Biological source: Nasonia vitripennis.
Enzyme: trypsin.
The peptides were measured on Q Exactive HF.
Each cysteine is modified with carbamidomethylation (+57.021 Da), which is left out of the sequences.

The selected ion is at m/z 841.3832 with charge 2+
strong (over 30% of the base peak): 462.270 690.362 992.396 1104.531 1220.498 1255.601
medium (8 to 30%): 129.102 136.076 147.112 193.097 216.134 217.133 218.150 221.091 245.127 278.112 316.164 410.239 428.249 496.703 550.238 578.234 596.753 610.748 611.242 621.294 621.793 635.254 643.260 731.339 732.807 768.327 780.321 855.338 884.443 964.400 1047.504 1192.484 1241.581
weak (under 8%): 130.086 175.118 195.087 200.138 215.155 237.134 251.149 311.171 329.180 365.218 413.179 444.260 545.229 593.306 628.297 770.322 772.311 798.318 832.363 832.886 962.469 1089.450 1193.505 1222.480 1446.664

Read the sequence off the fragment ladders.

Precursor record: m/z 841.3832 | charge 2+ | neutral mass 1680.752 Da.

Reading from the C-terminal end, the y series starts at water plus a proton (19.018):
y1 147.112: +128.094 = K
y2 218.150: +71.038 = A
y3 365.218: +147.068 = F
y4 462.270: +97.052 = P
y5 593.306: +131.036 = M
y6 690.362: +97.056 = P
y8 884.443: +194.081 = a gap that may be G + H (this step gives no order)
y9 1047.504: +163.061 = Y
y10 1104.531: +57.027 = G
y11 1241.581: +137.050 = H
Remainder from the last y ion to MH+: 440.18 = a gap, left open

b ladder, starting at 1.007 for a proton, read from the N-terminus:
b2 221.091: +220.084 = a gap that may be G + Y (this step gives no order)
b3 278.112: +57.021 = G
b5 578.234: +300.122 = a gap that may be H + Y, or N + W (this step gives no order)
b6 635.254: +57.020 = G
b7 798.318: +163.064 = Y
b8 855.338: +57.020 = G
b9 992.396: +137.058 = H
b10 1089.450: +97.054 = P
b11 1220.498: +131.048 = M

Across the two ladders, b 278.112 to the complement of y 1241.581: 163.07 = Y

Result: <gap 220.084>GYHGYGHPMPFAK, incomplete where a mass is shown.

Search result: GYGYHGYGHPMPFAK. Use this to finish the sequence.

220.084: GY, 220.085 by calculation
Calculated mass 1680.751 Da; observed 1680.752 Da.

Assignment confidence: 0.99
Annotated peaks: y1-H2O = 129.10 | y1-NH3 = 130.09 | imm(Y) = 136.08 | y1 = 147.11 | a2 = 193.10 | int. HG = 195.09 | y2-H2O = 200.14 | int. PF-CO = 217.13 | y2 = 218.15 | b2 = 221.09 | int. PF = 245.13 | b3 = 278.11 | int. PFA = 316.16 | y3 = 365.22 | y4-H2O = 444.26 | y4 = 462.27 | b9²⁺ = 496.70 | b10²⁺ = 545.23 | a5 = 550.24 | b5 = 578.23 | y5 = 593.31 | b11²⁺ = 610.75 | y11²⁺ = 621.29 | y11²⁺+i = 621.79 | b6 = 635.25 | y6 = 690.36 | y13²⁺ = 731.34 | b13²⁺ = 732.81 | b14²⁺ = 768.33 | a7 = 770.32 | b7 = 798.32 | b8 = 855.34 | y8 = 884.44 | a9 = 964.40 | b9 = 992.40 | y9 = 1047.50 | b10 = 1089.45 | y10 = 1104.53 | b11 = 1220.50 | y11 = 1241.58